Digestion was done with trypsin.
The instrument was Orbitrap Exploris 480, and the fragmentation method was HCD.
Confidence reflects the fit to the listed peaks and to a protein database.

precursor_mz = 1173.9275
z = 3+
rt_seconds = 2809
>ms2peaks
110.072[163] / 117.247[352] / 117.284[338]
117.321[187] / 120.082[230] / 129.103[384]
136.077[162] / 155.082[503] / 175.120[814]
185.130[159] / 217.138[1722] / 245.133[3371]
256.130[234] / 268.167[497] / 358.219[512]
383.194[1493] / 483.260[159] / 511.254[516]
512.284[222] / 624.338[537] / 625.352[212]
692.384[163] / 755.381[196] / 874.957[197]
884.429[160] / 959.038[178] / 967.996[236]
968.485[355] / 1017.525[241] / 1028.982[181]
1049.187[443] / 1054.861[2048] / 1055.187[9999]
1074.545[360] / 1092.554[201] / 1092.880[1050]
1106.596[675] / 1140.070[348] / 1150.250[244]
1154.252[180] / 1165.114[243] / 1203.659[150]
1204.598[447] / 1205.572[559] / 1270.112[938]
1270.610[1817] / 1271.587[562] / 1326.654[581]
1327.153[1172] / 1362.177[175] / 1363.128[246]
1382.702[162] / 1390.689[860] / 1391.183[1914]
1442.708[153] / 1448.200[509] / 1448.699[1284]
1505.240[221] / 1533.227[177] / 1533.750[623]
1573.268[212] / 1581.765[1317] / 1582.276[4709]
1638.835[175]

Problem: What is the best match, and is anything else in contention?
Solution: MLIPGLDGAIMEMNVGEERELDLTAENAFGKR (99%)

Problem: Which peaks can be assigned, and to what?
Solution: 120.082 [imm F], 175.120 [y_1], 217.138 [a_2], 245.133 [b_2], 268.167 [internal IPG], 358.219 [b_3], 383.194 [internal PGLD], 511.254 [internal PGLDGA], 512.284 [b_5], 692.384 [y_6], 874.957 [y_15++], 967.996 [y_17++], 1017.525 [y_18++], 1028.982 [b_19++], 1074.545 [y_19++], 1092.554 [y_30+++], 1106.596 [y_10], 1140.070 [y_20++], 1204.598 [y_21++], 1270.112 [y_22++], 1270.610 [y_22++ isotope], 1326.654 [y_23++], 1327.153 [y_23++ isotope], 1362.177 [y_24++], 1390.689 [y_25++], 1391.183 [y_25++ isotope], 1448.200 [y_26++], 1448.699 [y_26++ isotope], 1533.227 [y_28++], 1573.268 [y_29-NH3++], 1581.765 [y_29++], 1582.276 [y_29++ isotope]